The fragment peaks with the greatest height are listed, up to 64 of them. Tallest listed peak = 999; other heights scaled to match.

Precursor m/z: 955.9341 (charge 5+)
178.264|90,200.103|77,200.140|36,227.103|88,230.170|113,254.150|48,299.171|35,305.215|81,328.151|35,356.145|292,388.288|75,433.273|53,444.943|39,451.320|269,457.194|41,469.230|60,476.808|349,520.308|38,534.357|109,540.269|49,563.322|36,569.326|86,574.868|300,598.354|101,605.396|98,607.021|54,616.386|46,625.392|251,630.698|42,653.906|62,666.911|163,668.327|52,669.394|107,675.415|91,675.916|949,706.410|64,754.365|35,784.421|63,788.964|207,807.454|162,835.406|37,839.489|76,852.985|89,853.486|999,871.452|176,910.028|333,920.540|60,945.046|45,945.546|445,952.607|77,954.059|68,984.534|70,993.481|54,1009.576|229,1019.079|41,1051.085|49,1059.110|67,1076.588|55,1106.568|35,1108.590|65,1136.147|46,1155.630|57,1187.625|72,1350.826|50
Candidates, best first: {"[TMTpro]-QSK[TMTpro]PVTTPEEIAQVATISAN[Deamidated]GDK[TMTpro]DIGNIISDAM[Oxidation]K[TMTpro]": "favoured", "[TMTpro]-QSK[TMTpro]PVTTPEEIAQVATISANGDK[TMTpro]DIGNIISDAM[Oxidation]K[TMTpro] picked at isotope +1": "outside chance"}
Protein match: 60 kDa heat shock protein, mitochondrial (Hspd1, P63038); Organism: Mus musculus; Neutral mass: 4774.634 Da
Fragment annotation, assuming the first:
mz,ion
200.103,AQ internal
227.103,PE internal
299.171,AQV internal
305.215,cleaved tag
328.151,TPE internal
356.145,PEE internal
433.273,b1
451.320,y1
457.194,TPEE internal
469.230,PEEI internal
476.808,b3 2+
520.308,b2
534.357,y2-CH4SO
540.269,PEEIA internal
574.868,b5 2+
598.354,y2
605.396,y3-CH4SO
616.386,b6-H2O 2+
625.392,b6 2+
666.911,b7-H2O 2+
668.327,PEEIAQ internal
669.394,y3
675.916,b7 2+
784.421,y4
788.964,b9 2+
807.454,y5-CH4SO
853.486,b10 2+
871.452,y5
910.028,b11 2+
920.540,y6-CH4SO
945.546,b12 2+
952.607,b3
984.534,y6
1009.576,b13 2+
1019.079,y14-CH4SO 2+
1051.085,y14 2+
1059.110,b14 2+
1076.588,y15-CH4SO 2+
1108.590,y15 2+
1136.147,b16-H2O 2+
1155.630,y17-CH4SO 2+
1187.625,y17 2+
1350.826,b7

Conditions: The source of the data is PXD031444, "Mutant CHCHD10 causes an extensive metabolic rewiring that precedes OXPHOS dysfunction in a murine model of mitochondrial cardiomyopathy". The biological material was derived from Mus musculus. Conditions of this sample: material: heart. Proteins were cut into peptides with trypsin. Run on Orbitrap Fusion Lumos, fragmented with HCD.